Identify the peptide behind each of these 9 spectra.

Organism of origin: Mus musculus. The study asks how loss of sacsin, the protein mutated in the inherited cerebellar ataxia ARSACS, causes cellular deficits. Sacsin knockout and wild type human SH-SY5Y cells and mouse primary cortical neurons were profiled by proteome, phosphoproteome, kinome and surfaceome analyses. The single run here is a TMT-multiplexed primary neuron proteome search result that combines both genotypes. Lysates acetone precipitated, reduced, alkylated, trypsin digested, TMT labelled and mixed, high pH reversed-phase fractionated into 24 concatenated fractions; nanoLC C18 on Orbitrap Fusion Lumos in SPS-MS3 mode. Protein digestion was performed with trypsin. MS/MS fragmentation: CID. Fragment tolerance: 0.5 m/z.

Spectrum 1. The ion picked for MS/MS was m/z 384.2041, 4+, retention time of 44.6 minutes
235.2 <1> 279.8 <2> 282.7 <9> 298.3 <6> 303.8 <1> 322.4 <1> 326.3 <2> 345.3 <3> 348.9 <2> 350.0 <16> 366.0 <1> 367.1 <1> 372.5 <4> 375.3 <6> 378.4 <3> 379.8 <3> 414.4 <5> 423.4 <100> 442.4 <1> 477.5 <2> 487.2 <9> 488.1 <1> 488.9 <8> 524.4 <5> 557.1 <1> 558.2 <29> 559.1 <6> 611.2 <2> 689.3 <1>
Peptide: [TMT6plex]-AADAMPHHWIR
Conf.: 99%
Molecular formula: C66[13C]4H105N20[15N]O16S; Backbone bonds with an ion: 4 of 10; Precursor neutral mass: 1532.787 Da
Annotation:
- 282.7: y6(3+)
- 345.3: b5(2+)
- 350.0: y8(3+)
- 372.5: b2
- 379.8: prec-18(4+)
- 423.4: y6(2+)
- 487.2: b3
- 488.1: b3 iso1
- 488.9: y7(2+)
- 524.4: y8(2+)
- 558.2: b4
- 559.1: b4 iso1

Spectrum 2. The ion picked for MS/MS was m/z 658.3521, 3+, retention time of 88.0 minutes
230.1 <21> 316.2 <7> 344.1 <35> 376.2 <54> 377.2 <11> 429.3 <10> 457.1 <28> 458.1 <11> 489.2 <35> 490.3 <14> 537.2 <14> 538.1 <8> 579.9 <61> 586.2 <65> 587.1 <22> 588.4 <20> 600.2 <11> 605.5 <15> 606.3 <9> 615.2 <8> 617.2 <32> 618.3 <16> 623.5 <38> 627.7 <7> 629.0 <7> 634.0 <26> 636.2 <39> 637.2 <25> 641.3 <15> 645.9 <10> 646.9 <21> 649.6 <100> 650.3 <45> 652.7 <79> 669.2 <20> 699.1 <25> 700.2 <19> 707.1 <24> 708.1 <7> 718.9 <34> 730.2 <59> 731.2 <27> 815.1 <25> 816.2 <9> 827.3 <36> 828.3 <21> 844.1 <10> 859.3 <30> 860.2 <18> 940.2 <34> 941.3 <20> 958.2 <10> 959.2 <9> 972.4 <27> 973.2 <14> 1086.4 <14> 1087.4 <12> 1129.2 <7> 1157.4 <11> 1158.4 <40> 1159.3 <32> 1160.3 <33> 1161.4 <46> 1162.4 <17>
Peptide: [TMT6plex]-QASLADSLNHAVGFASR
Conf.: 99%
Molecular formula: C82[13C]4H138N25[15N]O27; Backbone bonds with an ion: 5 of 16; Precursor neutral mass: 1972.034 Da
Annotation:
- 316.2: y3-17
- 429.3: b2
- 537.2: y5
- 579.9: y11(2+)
- 634.0: b10(2+)
- 636.2: y6
- 652.7: prec-18(3+)
- 669.2: b11(2+)
- 718.9: b12(2+)
- 1158.4: y11
- 1159.3: y11 iso1

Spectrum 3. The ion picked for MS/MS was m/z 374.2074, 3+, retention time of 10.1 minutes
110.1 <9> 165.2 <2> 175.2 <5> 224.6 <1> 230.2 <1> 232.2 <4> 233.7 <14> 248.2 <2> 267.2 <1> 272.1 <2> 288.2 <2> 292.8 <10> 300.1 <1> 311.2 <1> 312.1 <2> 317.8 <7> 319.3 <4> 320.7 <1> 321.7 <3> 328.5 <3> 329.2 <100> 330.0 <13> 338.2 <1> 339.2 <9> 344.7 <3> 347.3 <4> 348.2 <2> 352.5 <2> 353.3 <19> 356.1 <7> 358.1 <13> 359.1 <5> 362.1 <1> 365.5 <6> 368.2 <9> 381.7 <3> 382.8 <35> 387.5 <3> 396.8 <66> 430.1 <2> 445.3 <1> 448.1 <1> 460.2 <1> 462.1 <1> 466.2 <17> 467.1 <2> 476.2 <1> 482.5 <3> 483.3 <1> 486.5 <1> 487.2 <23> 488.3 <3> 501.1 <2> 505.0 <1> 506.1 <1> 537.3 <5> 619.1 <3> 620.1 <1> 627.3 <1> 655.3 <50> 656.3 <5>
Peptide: [TMT6plex]-EAGPAHPGR
Conf.: 99%
Molecular formula: C45[13C]4H78N15[15N]O14; Backbone bonds with an ion: 7 of 8; Precursor neutral mass: 1119.600 Da
Annotation:
- 110.1: H immonium
- 175.2: y1
- 232.2: y2
- 233.7: y4(2+)
- 292.8: b4(2+)
- 317.8: y6(2+)
- 329.2: y3
- 368.2: prec-18(3+)
- 381.7: y8(2+)
- 396.8: b6(2+)
- 466.2: y4
- 467.1: y4 iso1
- 487.2: b3
- 488.3: b3 iso1
- 537.3: y5
- 655.3: b5
- 656.3: b5 iso1

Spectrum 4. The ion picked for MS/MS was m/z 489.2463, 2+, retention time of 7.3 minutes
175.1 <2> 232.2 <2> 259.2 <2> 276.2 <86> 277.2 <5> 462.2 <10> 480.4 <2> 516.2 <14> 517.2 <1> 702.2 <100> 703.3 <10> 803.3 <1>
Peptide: [TMT6plex]-GGGDADTR
Conf.: 90%
Molecular formula: C35[13C]4H65N12[15N]O16; Backbone bonds with an ion: 3 of 7; Precursor neutral mass: 976.478 Da
Annotation:
- 175.1: y1
- 276.2: y2
- 462.2: y4
- 516.2: b4
- 517.2: b4 iso1
- 702.2: b6
- 703.3: b6 iso1
- 803.3: b7

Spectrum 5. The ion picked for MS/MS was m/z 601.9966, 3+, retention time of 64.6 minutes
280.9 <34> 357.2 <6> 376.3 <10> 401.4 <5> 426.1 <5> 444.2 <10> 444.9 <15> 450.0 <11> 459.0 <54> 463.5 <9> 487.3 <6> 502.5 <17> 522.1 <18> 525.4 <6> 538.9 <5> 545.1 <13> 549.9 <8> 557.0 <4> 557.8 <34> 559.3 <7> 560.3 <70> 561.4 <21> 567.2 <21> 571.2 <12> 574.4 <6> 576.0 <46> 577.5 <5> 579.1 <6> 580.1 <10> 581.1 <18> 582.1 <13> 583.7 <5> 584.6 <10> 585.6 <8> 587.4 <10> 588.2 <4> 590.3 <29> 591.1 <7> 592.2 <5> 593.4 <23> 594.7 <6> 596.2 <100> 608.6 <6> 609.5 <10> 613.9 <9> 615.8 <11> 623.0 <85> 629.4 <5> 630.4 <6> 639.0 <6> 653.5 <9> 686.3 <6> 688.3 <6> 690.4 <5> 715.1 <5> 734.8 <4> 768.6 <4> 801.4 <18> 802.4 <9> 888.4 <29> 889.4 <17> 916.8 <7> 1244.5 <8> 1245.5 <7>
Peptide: [TMT6plex]-TEEVLSPDGSPSK[TMT6plex]
Conf.: 99%
Molecular formula: C72[13C]8H132N16[15N]2O28; Backbone bonds with an ion: 7 of 12; Precursor neutral mass: 1802.968 Da
Annotation:
- 280.9: y3(2+)
- 376.3: y1
- 444.9: b6(2+)
- 459.0: y7(2+)
- 463.5: y2
- 502.5: y8(2+)
- 549.9: y9-18(2+)
- 560.3: y3
- 561.4: y3 iso1
- 571.2: b3-18
- 596.2: prec-18(3+)
- 608.6: y10(2+)
- 613.9: b10-18(2+)
- 623.0: b10(2+)
- 629.4: y4-18
- 630.4: y4-17
- 686.3: y5-18
- 688.3: b4
- 801.4: b5
- 802.4: b5 iso1
- 888.4: b6
- 889.4: b6 iso1
- 1244.5: b10
- 1245.5: b10 iso1

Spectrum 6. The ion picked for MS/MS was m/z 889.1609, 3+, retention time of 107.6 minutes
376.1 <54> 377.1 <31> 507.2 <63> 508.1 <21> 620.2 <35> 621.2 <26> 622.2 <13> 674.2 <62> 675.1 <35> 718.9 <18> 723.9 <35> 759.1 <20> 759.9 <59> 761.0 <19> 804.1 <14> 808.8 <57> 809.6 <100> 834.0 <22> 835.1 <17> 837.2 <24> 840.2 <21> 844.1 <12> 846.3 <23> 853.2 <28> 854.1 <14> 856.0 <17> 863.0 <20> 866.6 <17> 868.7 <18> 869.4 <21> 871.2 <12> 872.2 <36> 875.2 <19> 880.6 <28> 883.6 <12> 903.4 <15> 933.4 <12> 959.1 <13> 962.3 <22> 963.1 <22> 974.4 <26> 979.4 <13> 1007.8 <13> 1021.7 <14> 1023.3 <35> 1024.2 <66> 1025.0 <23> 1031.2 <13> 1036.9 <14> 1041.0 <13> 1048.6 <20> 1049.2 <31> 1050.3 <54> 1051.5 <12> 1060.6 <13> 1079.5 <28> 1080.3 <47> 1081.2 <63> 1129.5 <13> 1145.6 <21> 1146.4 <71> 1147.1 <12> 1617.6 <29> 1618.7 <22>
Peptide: [TMT6plex]-YDLPPYAANIVAVSQDVLMK[TMT6plex]
Conf.: 90%
Molecular formula: C117[13C]8H199N25[15N]2O34S; Backbone bonds with an ion: 8 of 19; Precursor neutral mass: 2664.461 Da
Annotation:
- 376.1: y1
- 507.2: y2
- 620.2: y3
- 674.2: b10(2+)
- 723.9: b11(2+)
- 759.9: b12(2+)
- 808.8: y13(2+) or b13(2+)
- 962.3: y6
- 974.4: y16(2+) or b16(2+)
- 1023.3: b17(2+) or y17(2+)
- 1079.5: y18(2+)
- 1080.3: b18(2+)
- 1145.6: b19(2+)

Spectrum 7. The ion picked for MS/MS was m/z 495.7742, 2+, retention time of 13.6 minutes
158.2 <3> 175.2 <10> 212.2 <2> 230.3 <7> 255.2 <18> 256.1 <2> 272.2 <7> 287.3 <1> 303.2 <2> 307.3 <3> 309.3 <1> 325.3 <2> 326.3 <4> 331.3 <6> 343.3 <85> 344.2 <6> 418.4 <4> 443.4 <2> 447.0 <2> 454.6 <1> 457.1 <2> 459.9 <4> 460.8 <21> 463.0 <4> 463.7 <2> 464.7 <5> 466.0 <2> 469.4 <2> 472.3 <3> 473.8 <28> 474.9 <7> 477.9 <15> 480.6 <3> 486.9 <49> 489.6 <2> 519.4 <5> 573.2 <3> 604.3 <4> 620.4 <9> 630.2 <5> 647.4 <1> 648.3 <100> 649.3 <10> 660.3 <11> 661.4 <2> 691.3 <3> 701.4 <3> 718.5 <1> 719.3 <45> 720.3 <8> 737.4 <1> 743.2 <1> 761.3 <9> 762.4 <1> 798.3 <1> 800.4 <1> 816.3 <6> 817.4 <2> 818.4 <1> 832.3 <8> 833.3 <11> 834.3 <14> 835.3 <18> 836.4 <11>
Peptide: [TMT6plex]-TSTEAPR
Conf.: 99%
Molecular formula: C38[13C]4H72N11[15N]O15; Backbone bonds with an ion: 6 of 6; Precursor neutral mass: 989.534 Da
Annotation:
- 158.2: y1-17
- 175.2: y1
- 255.2: y2-17
- 272.2: y2
- 303.2: a1
- 325.3: y3-18
- 326.3: y3-17
- 331.3: b1
- 343.3: y3
- 418.4: b2
- 472.3: y4
- 486.9: prec-18(2+)
- 519.4: b3
- 573.2: y5
- 620.4: a4
- 630.2: b4-18
- 648.3: b4
- 649.3: b4 iso1
- 660.3: y6
- 661.4: y6 iso1
- 701.4: b5-18
- 719.3: b5
- 720.3: b5 iso1
- 816.3: b6
- 817.4: b6 iso1

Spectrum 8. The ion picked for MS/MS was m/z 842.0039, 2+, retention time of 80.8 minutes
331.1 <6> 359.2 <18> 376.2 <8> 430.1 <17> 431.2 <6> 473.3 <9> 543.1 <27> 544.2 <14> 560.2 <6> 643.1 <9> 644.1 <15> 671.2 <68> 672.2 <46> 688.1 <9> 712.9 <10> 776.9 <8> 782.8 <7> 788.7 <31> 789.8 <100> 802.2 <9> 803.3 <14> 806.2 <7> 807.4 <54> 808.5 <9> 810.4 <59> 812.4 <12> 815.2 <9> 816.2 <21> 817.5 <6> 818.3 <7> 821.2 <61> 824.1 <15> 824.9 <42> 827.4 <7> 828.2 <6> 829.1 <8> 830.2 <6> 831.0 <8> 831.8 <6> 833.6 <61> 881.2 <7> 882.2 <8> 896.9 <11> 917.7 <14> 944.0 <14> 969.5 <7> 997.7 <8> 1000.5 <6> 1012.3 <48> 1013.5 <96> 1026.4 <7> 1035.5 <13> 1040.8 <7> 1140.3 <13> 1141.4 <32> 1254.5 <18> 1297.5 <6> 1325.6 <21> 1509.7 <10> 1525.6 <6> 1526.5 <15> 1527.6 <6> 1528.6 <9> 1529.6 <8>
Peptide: [TMT6plex]-EALQPLSSLQVLR
Conf.: 90%
Molecular formula: C72[13C]4H132N19[15N]O22; Backbone bonds with an ion: 5 of 12; Precursor neutral mass: 1681.993 Da
Annotation:
- 331.1: a1
- 359.2: b1
- 430.1: b2
- 431.2: b2 iso1
- 543.1: b3
- 643.1: a4
- 671.2: b4
- 802.2: y7
- 881.2: b6
- 1012.3: y9
- 1140.3: y10

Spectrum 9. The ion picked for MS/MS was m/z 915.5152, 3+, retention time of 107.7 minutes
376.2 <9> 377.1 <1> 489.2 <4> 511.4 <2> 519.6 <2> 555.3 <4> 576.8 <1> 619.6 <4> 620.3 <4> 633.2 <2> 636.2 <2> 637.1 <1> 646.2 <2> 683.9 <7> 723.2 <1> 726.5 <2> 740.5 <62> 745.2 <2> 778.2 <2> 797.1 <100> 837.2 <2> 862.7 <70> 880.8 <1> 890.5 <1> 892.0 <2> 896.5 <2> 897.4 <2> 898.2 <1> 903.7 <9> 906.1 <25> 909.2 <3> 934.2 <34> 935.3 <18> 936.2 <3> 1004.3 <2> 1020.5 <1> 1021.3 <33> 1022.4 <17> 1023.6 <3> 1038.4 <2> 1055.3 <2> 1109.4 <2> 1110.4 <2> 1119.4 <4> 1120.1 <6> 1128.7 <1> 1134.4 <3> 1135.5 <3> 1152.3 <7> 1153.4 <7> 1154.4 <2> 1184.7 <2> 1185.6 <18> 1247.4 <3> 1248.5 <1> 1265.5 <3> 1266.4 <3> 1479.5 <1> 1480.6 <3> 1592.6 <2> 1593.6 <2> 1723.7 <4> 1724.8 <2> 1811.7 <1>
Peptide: [TMT6plex]-LLNPEIEAEQILMSPNSFIK[TMT6plex]
Conf.: 99%
Molecular formula: C119[13C]8H208N26[15N]2O36S; Backbone bonds with an ion: 10 of 19; Precursor neutral mass: 2743.524 Da
Annotation:
- 376.2: y1
- 377.1: y1 iso1
- 489.2: y2
- 519.6: b7(2+)
- 555.3: b8(2+)
- 619.6: b9(2+)
- 683.9: b10(2+)
- 740.5: b11(2+)
- 797.1: b12(2+)
- 862.7: b13(2+)
- 906.1: b14(2+)
- 934.2: y6
- 935.3: y6 iso1
- 1021.3: y7
- 1022.4: y7 iso1
- 1038.4: b7
- 1119.4: b18-18(2+)
- 1134.4: y8-18
- 1152.3: y8
- 1185.6: b19(2+)
- 1247.4: y9-18
- 1248.5: y9-18 iso1
- 1265.5: y9
- 1723.7: b13
- 1724.8: b13 iso1